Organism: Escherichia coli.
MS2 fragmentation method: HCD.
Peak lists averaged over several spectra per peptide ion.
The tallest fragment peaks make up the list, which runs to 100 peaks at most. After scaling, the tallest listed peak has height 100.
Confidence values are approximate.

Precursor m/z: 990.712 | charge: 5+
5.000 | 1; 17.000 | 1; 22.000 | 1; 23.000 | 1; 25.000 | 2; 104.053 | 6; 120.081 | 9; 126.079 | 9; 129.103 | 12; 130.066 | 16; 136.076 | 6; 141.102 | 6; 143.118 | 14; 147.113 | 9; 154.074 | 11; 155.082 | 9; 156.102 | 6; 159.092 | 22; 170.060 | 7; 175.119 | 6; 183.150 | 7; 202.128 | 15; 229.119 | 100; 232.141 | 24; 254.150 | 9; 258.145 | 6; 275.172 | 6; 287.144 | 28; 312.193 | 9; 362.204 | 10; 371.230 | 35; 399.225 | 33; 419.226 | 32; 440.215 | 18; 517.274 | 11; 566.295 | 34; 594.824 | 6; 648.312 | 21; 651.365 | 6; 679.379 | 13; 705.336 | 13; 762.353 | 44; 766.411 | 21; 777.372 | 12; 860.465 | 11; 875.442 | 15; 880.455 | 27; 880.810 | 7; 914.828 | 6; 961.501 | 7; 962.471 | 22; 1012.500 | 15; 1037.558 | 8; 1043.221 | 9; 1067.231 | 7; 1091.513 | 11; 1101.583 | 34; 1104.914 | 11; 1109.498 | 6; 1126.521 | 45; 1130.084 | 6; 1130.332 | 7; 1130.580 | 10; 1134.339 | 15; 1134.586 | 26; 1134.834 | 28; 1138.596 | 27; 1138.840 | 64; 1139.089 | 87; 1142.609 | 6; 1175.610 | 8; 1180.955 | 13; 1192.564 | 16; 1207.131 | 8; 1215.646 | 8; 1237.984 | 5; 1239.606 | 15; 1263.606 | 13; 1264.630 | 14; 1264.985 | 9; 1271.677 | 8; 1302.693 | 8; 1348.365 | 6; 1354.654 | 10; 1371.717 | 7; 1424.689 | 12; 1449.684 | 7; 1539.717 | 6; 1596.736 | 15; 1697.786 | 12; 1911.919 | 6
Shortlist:
- DIGLPGVADAHIVLTNLTSQIGREEPNKVTLTGDANLDMNSLFGSQK | probable, 90%
Modified residues: none
Intensity explained: 36%
Bond coverage: 17 of 46
From protein: Uncharacterized lipoprotein YceB (yceB, P0AB26)
Location: 45-91
Taxon: Escherichia coli
Order not fixed by the main ion series: D1-I2, G3-L4, P5-V29, T30-L31, A35-N36, D38-M39
Explained peaks: 147.113 -> y1 | 275.172 -> y2 | 362.204 -> y3 | 419.226 -> y4 | 566.295 -> y5 | 679.379 -> y6 | 766.411 -> y7 | 880.455 -> y8 | 1126.521 -> y10 | 1239.606 -> y11 | 1424.689 -> y13 | 1539.717 -> y14 | 1596.736 -> y15 | 1697.786 -> y16 | 1911.919 -> y18 | 229.119 -> b2 | 399.225 -> b4 | 129.103 -> y1-18 | 1109.498 -> y10-17 | 258.145 -> a3 | 371.230 -> a4 | 254.150 -> int(PGV) | 440.215 -> int(PGVAD) | 104.053 -> imm. M | 120.081 -> imm. F